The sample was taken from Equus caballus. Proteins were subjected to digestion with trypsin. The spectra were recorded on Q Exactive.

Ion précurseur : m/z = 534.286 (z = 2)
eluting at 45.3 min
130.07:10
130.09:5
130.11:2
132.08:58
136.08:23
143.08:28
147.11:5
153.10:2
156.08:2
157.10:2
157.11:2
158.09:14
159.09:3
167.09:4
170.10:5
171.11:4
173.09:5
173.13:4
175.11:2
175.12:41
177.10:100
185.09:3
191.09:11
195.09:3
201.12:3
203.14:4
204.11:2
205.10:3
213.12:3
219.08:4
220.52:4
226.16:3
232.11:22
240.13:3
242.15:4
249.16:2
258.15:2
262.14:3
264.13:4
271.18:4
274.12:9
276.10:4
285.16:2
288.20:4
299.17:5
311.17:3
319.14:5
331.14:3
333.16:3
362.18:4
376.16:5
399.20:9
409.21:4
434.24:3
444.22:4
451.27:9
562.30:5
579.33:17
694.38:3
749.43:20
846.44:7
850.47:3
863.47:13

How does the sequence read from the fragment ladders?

The neutral mass of the precursor (m/z 534.286, 2+) is 1066.557 Da.

Series: y; read from: C-terminus; start: water plus a proton (19.018):
y1 175.12: +156.10 = R
y2 288.20: +113.08 = L/I
y3 451.27: +163.07 = Y
y4 579.33: +128.06 = Q
y6 749.43: +170.10 = maybe A + V, or G + L/I; order not shown
y7 863.47: +114.04 = N
Subtract the last y ion from the whole peptide (MH+): 204.09 = F with the terminal +57.02

b ladder, read from the N-terminal end, beginning with a proton (1.007):
b1 205.10: +204.09 = F with the terminal +57.02
b2 319.14: +114.04 = N
b3 376.16: +57.02 = G

Across the two ladders, b 376.16 to the complement of y 579.33: 113.08 = L/I

Assigned peptide [+57.0215]-FNGLQYLR, theoretical mass 1066.556 Da. The masses do not tell L from I, so that choice is not read from the ladders.

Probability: 0.90
Identified fragments:
  175.12 y1
  288.20 y2
  451.27 y3
  579.33 y4
  749.43 y6
  863.47 y7
  205.10 b1
  319.14 b2
  376.16 b3
  157.11 y1-H2O
  158.09 y1-NH3
  271.18 y2-NH3
  434.24 y3-NH3
  562.30 y4-NH3
  846.44 y7-NH3
  177.10 a1
  171.11 internal-GL
  242.15 internal-LQ
  285.16 internal-NGL
  299.17 internal-GLQ
  136.08 immonium Y